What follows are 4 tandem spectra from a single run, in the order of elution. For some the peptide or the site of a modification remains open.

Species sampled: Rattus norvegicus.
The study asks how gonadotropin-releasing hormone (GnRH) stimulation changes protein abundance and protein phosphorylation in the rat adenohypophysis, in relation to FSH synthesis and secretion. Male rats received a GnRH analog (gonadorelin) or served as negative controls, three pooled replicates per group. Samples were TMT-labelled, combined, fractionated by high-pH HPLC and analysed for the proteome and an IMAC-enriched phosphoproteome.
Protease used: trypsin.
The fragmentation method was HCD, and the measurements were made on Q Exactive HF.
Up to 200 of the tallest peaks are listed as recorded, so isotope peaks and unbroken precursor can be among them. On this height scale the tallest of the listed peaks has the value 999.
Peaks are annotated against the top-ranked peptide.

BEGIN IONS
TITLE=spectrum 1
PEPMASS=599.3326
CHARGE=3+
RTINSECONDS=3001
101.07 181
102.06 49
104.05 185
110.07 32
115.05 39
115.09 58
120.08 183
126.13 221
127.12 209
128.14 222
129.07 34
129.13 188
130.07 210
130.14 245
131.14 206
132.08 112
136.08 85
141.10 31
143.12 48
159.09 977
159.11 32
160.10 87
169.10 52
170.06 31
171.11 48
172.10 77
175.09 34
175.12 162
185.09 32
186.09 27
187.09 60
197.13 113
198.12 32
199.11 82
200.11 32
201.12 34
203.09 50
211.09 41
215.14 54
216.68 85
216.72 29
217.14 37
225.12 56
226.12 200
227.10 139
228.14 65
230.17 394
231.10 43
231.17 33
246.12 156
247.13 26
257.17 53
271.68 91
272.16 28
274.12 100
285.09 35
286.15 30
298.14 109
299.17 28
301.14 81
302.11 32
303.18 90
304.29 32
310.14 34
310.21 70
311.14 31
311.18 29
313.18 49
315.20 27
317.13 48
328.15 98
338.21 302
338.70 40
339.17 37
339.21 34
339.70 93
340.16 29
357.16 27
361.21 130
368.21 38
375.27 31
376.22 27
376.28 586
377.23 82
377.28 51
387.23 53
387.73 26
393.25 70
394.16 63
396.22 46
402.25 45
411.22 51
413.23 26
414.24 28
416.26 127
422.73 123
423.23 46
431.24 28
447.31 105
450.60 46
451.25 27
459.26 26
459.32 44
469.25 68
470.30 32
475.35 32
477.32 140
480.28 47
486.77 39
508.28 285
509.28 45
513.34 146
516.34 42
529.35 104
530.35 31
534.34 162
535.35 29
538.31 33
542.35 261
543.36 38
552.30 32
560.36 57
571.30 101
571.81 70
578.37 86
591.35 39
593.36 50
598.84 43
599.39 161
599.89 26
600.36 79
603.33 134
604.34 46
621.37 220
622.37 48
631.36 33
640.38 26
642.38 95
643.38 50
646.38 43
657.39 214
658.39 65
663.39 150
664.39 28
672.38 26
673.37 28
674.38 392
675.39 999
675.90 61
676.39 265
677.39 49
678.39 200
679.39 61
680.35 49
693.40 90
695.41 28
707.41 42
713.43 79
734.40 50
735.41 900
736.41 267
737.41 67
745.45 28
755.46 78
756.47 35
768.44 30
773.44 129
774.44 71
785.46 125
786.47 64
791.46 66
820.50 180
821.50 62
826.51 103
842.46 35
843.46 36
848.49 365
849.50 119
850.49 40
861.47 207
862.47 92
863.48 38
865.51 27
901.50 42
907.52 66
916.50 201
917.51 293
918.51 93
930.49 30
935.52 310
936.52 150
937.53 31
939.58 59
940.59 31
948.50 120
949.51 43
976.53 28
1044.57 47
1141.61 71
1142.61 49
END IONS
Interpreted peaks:
* 376.28 = y(1)
* 477.32 = y(2)
* 560.36 = y(3)
* 675.39 = y(4)
* 861.47 = y(5)
* 431.24 = y(5)++
* 948.50 = y(6)
* 361.21 = b(1)
* 508.28 = b(2)
* 621.37 = b(3)
* 678.39 = b(4)
* 735.41 = b(5)
* 848.49 = b(6)
* 935.52 = b(7)
* 459.32 = y(2)-H2O
* 542.35 = y(3)-H2O
* 271.68 = y(3)-H2O++
* 843.46 = y(5)-H2O
* 422.73 = y(5)-NH3++
* 930.49 = y(6)-H2O
* 1044.57 = y(7)-NH3
* 917.51 = b(7)-H2O
* 480.28 = a(2)
* 707.41 = a(5)
* 820.50 = a(6)
* 907.52 = a(7)
* 115.05 = internal-GG
* 143.12 = internal-IG-CO
* 171.11 = internal-IG
* 185.09 = internal-T(-18.01)T
* 201.12 = internal-LS
* 228.14 = internal-IGG
* 246.12 = internal-SW-CO
* 274.12 = internal-SW
* 302.11 = internal-WD
* 104.05 = imm M
* 120.08 = imm F
* 159.09 = imm W
* 230.17 = cleaved tag
* 126.13 = tag reporter
* 127.12 = tag reporter
* 128.14 = tag reporter
* 129.13 = tag reporter
* 130.14 = tag reporter
* 131.14 = tag reporter
* 160.10 = imm W 13C
* 231.17 = cleaved tag 13C
* 247.13 = internal-SW-CO 13C
* 377.28 = y(1) 13C
* 423.23 = y(5)-NH3++ 13C
* 509.28 = b(2) 13C
* 543.36 = y(3)-H2O 13C
* 622.37 = b(3) 13C
* 676.39 = y(4) 13C
* 679.39 = b(4) 13C
* 736.41 = b(5) 13C
* 737.41 = b(5) 13C2
* 821.50 = a(6) 13C
* 849.50 = b(6) 13C
* 862.47 = y(5) 13C
* 863.48 = y(5) 13C2
* 918.51 = b(7)-H2O 13C
* 936.52 = b(7) 13C
* 937.53 = b(7) 13C2
* 949.51 = y(6) 13C
Candidate: (+229.16)-MFIGGLSWDT(-18.01)TK(+229.16) - 0.45 / (+229.16)-MFIGGLSWD(-18.01)TTK(+229.16) - 0.40 / other - 0.15
Same sequence; the site is what is uncertain.
Precursor neutral mass: 1794.976 Da

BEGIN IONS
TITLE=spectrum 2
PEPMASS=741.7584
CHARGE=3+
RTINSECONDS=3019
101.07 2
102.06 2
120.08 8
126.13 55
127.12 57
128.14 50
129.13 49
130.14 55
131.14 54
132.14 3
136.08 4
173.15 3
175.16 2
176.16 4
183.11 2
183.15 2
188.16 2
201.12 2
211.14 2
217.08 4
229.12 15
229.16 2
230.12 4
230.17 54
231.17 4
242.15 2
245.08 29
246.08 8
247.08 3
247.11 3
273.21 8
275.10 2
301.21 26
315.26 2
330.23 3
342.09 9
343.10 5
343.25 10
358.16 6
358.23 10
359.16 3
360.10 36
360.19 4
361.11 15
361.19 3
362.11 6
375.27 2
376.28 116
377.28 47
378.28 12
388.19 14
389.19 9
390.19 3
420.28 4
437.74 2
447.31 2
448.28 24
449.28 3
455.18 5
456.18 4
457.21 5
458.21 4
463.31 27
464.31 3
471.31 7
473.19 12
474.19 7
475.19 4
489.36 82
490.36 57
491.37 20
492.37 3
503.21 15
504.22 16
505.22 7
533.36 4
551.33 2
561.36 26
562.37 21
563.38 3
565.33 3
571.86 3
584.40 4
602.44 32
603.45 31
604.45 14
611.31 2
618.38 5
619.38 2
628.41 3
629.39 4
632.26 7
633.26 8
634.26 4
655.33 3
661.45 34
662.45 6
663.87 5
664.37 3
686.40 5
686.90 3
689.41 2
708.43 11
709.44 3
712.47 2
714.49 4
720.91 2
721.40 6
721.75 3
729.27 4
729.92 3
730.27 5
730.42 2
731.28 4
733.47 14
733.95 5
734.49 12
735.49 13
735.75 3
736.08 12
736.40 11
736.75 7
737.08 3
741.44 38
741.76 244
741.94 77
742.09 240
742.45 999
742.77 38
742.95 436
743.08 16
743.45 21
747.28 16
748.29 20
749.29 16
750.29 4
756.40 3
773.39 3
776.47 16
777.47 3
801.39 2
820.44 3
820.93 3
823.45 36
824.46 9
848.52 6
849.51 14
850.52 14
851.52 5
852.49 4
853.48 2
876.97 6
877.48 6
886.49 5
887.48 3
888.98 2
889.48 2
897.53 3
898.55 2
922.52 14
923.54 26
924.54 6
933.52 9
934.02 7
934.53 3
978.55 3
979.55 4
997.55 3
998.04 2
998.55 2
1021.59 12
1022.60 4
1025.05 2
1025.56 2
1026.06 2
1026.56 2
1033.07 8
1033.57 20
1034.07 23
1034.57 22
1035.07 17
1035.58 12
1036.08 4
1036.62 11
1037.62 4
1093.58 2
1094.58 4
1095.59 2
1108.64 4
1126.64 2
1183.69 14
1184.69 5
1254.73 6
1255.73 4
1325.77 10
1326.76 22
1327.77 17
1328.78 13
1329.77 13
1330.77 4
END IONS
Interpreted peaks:
* 376.28 = y(1)
* 447.31 = y(2)
* 561.36 = y(3)
* 618.38 = y(4)
* 852.49 = y(6)
* 663.87 = y(10)++
* 756.40 = y(12)++
* 820.44 = y(13)++
* 876.97 = y(14)++
* 933.52 = y(15)++
* 358.23 = b(1)
* 471.31 = b(2)
* 584.40 = b(3)
* 712.47 = b(4)
* 897.53 = b(6)
* 330.23 = a(1)
* 735.75 = parent-H2O+++
* 736.08 = parent-NH3+++
* 741.76 = parent+++
* 101.07 = imm Q
* 120.08 = imm F
* 230.17 = cleaved tag
* 126.13 = tag reporter
* 127.12 = tag reporter
* 128.14 = tag reporter
* 129.13 = tag reporter
* 130.14 = tag reporter
* 131.14 = tag reporter
* 132.14 = tag reporter 13C
* 231.17 = cleaved tag 13C
* 377.28 = y(1) 13C
* 378.28 = y(1) 13C2
* 619.38 = y(4) 13C
* 664.37 = y(10)++ 13C
* 742.09 = parent+++ 13C
* 877.48 = y(14)++ 13C
* 934.02 = y(15)++ 13C
* 934.53 = y(15)++ 13C2
Candidate: (+229.16)-QLLQANPILESFGNAK(+229.16) and a sodium ion in place of a proton (+21.982 Da), position not fixed by the fragments - 0.90
Precursor neutral mass: 2222.253 Da

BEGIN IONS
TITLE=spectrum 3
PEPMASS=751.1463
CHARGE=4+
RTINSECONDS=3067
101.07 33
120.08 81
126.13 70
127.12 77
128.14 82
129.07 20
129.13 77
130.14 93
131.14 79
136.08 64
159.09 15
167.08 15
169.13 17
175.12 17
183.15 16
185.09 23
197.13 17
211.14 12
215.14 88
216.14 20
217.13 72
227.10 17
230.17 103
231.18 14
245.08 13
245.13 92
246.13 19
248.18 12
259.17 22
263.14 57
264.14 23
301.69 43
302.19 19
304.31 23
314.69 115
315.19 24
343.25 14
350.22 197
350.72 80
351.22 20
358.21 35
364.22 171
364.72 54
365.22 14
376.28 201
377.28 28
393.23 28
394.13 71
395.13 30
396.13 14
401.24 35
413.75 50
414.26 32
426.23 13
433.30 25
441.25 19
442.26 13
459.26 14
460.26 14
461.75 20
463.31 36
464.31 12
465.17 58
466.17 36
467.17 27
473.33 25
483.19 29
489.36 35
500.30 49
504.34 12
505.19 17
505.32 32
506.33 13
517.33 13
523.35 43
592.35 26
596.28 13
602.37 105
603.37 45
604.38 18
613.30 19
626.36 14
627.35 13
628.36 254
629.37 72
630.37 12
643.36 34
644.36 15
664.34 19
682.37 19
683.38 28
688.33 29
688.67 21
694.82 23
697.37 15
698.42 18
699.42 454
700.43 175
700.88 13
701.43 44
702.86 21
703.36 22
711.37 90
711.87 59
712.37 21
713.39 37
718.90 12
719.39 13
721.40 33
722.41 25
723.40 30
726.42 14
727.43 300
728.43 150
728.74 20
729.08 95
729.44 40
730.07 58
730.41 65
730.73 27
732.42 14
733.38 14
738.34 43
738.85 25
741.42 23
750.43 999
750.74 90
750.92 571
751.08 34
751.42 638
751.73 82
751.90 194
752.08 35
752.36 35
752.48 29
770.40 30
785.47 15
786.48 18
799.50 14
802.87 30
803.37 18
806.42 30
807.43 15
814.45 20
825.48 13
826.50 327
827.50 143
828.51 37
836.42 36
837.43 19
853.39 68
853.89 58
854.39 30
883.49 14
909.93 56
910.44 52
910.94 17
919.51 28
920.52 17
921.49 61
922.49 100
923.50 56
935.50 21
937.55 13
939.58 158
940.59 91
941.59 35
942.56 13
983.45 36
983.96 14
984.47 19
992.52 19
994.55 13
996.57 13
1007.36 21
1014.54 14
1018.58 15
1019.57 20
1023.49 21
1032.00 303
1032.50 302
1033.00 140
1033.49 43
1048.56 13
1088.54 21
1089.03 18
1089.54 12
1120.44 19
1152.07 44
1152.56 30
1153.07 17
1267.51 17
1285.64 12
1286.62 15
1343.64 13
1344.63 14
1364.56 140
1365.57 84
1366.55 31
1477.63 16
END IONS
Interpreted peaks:
* 376.28 = y(1)
* 505.32 = y(2)
* 602.37 = y(3)
* 301.69 = y(3)++
* 699.42 = y(4)
* 350.22 = y(4)++
* 836.42 = y(5)
* 613.30 = y(9)++
* 694.82 = y(10)++
* 738.34 = y(11)++
* 802.87 = y(12)++
* 853.39 = y(13)++
* 909.93 = y(14)++
* 983.45 = y(15)++
* 1032.00 = y(16)++
* 1088.54 = y(17)++
* 401.24 = b(2)
* 500.30 = b(3)
* 628.36 = b(4)
* 727.43 = b(5)
* 826.50 = b(6)
* 939.58 = b(7)
* 1023.49 = y(16)-NH3++
* 183.15 = internal-IP-CO
* 197.13 = internal-LT-H2O
* 211.14 = internal-IP
* 215.14 = internal-LT
* 217.13 = internal-PF-CO
* 227.10 = internal-PE
* 245.13 = internal-PF
* 358.21 = internal-IPF
* 459.26 = internal-PFLT
* 101.07 = imm Q
* 120.08 = imm F
* 136.08 = imm Y
* 230.17 = cleaved tag
* 126.13 = tag reporter
* 127.12 = tag reporter
* 128.14 = tag reporter
* 129.13 = tag reporter
* 130.14 = tag reporter
* 131.14 = tag reporter
* 216.14 = internal-LT 13C
* 231.18 = cleaved tag 13C
* 246.13 = internal-PF 13C
* 302.19 = y(3)++ 13C
* 350.72 = y(4)++ 13C
* 351.22 = y(4)++ 13C2
* 377.28 = y(1) 13C
* 506.33 = y(2) 13C
* 603.37 = y(3) 13C
* 604.38 = y(3) 13C2
* 629.37 = b(4) 13C
* 630.37 = b(4) 13C2
* 700.43 = y(4) 13C
* 701.43 = y(4) 13C2
* 728.43 = b(5) 13C
* 729.44 = b(5) 13C2
* 738.85 = y(11)++ 13C
* 803.37 = y(12)++ 13C
* 827.50 = b(6) 13C
* 828.51 = b(6) 13C2
* 837.43 = y(5) 13C
* 853.89 = y(13)++ 13C
* 854.39 = y(13)++ 13C2
* 910.44 = y(14)++ 13C
* 910.94 = y(14)++ 13C2
* 940.59 = b(7) 13C
* 941.59 = b(7) 13C2
* 1032.50 = y(16)++ 13C
* 1033.00 = y(16)++ 13C2
* 1033.49 = y(16)++ 13C3
* 1089.03 = y(17)++ 13C
* 1089.54 = y(17)++ 13C2
Candidate: (+229.16)-GNVQVVIPFLTESYSSSQDPPEK(+229.16) and a sodium ion in place of a proton (+21.982 Da), position not fixed by the fragments - 0.90
Precursor neutral mass: 3000.556 Da

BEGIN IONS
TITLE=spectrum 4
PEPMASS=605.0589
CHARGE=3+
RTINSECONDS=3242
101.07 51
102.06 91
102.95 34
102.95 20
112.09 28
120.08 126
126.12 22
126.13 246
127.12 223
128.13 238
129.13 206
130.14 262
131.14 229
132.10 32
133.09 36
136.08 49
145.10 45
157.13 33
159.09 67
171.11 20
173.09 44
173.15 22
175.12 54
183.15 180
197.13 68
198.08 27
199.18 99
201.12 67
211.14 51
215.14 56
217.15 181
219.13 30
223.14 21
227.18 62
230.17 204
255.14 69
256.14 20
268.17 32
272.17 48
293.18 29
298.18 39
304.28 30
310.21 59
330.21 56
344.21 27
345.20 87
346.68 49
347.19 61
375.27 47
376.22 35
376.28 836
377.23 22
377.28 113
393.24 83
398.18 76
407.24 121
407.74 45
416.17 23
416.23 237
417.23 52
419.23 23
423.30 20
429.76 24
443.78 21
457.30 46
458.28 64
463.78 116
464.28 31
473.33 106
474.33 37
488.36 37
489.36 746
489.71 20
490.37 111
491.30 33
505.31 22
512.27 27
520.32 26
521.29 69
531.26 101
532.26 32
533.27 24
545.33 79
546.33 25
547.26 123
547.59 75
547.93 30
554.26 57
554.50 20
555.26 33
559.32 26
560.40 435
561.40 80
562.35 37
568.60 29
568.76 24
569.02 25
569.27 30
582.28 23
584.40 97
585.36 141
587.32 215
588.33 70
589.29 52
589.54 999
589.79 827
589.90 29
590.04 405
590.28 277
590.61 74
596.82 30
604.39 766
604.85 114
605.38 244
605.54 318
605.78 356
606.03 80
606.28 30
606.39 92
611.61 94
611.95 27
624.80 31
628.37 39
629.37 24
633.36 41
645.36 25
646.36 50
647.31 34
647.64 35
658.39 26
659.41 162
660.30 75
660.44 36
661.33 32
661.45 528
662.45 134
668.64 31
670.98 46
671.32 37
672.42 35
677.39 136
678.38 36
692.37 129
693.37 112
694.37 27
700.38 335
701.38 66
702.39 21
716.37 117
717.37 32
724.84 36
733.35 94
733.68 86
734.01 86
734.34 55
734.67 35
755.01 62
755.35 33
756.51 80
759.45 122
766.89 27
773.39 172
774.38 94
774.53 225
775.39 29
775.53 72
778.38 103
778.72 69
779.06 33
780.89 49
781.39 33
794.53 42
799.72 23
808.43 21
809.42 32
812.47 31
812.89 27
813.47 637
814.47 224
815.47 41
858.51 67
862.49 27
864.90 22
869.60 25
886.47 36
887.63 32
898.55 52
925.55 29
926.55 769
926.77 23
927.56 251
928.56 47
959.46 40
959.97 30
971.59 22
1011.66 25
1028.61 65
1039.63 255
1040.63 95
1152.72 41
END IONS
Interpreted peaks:
* 376.28 = y(1)
* 489.36 = y(2)
* 560.40 = y(3)
* 661.45 = y(4)
* 774.53 = y(5)
* 345.20 = b(1)
* 458.28 = b(2)
* 700.38 = b(4)
* 813.47 = b(5)
* 926.55 = b(6)
* 1039.63 = b(7)
* 1152.72 = b(8)
* 756.51 = y(5)-H2O
* 869.60 = y(6)-H2O
* 101.07 = imm Q
* 230.17 = cleaved tag
* 126.12 = tag reporter
* 126.13 = tag reporter
* 127.12 = tag reporter
* 128.13 = tag reporter
* 129.13 = tag reporter
* 130.14 = tag reporter
* 131.14 = tag reporter
* 377.28 = y(1) 13C
* 561.40 = y(3) 13C
* 662.45 = y(4) 13C
* 701.38 = b(4) 13C
* 702.39 = b(4) 13C2
* 775.53 = y(5) 13C
* 814.47 = b(5) 13C
* 927.56 = b(6) 13C
* 928.56 = b(6) 13C2
* 1040.63 = b(7) 13C
Candidate: (+229.16)-N(+0.98)LQNLLILTAIK(+229.16) - 0.50 / (+229.16)-NLQN(+0.98)LLILTAIK(+229.16) - 0.50
Same sequence; the site is what is uncertain.
Precursor neutral mass: 1812.155 Da